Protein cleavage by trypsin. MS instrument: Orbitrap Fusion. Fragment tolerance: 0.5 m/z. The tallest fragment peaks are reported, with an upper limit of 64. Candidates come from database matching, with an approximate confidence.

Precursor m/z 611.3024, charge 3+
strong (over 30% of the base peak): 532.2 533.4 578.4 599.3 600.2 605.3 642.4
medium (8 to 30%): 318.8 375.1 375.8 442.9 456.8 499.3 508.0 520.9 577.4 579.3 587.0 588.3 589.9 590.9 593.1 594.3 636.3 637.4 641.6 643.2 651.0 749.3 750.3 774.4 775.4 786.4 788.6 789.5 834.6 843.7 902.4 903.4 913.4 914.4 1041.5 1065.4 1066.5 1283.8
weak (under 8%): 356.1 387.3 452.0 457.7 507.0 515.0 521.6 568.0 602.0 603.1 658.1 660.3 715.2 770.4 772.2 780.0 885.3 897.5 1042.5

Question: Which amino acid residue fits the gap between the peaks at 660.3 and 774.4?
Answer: The gap amounts to 114.1; the matching residue is asparagine (N) at residue mass 114.0.

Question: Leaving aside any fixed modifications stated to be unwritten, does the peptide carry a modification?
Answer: Yes. Present: carbamidomethylation on C12.

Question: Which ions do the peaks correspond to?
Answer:
532.2: y4
605.3: p-H2O+++
774.4: y6
587.0: b9++
589.9: y9++
651.0: b10++
520.9: b8-H2O++
788.6: y12++
456.8: b7-H2O++
902.4: y7
750.3: b6-NH3
1065.4: y8
775.4: y6 iso1
749.3: b6-H2O
834.6: b13-H2O++
636.3: b5-H2O
903.4: y7 iso1
1066.5: y8 iso1
499.3: b4-H2O
660.3: y5
885.3: y7-NH3
715.2: y11++
658.1: y10++
770.4: b12-H2O++
452.0: y7++

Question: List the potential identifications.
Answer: QQFLHIYQNQPC[Carbamidomethyl]QK (99%)